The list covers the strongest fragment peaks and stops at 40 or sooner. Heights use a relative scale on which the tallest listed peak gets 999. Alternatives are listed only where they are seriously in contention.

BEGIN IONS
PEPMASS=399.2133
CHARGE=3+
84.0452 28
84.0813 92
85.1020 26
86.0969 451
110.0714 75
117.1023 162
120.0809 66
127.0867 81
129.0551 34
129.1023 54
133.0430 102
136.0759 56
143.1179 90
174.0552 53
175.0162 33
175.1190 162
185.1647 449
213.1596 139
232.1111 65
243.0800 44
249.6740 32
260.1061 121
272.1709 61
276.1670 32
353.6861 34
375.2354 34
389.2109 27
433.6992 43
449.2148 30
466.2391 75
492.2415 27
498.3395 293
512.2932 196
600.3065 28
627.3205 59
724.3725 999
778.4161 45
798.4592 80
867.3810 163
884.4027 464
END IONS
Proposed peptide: VLVC(+57.02)PDHVTR
Estimated confidence: confident
Monoisotopic mass: 1194.6179 Da
Share of listed intensity explained: 71%
Backbone bonds with an ion: 8 of 9
Taxon: Pseudomonas aeruginosa
Assigned peaks: y(1) (175.1190), y(2) (276.1670), y(3) (375.2354), y(4) (512.2932), y(5) (627.3205), y(6) (724.3725), y(7) (884.4027), y(8)²⁺ (492.2415), b(2) (213.1596), y(6)-H2O²⁺ (353.6861), y(7)-NH3 (867.3810), y(7)-H2O²⁺ (433.6992), a(2) (185.1647), internal VC(+57.02)-CO (232.1111), internal VC(+57.02) (260.1061), internal PDHV (449.2148), immonium L/I (86.0969), immonium H (110.0714), immonium C(cam) (133.0430)

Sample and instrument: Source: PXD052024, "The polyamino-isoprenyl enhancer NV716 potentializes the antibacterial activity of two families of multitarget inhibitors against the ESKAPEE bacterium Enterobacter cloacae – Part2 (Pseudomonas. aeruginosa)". The biological material was derived from Pseudomonas aeruginosa BWHPSA046. Recorded for this sample: strain: PAO1; material: total cell lysate; extract: streptavidin enrichment of desthiobiotin-clicked proteins. Proteins were digested with trypsin. The instrument used was Q Exactive Plus. The software merged each recognised isotope cluster into one peak at charge 1.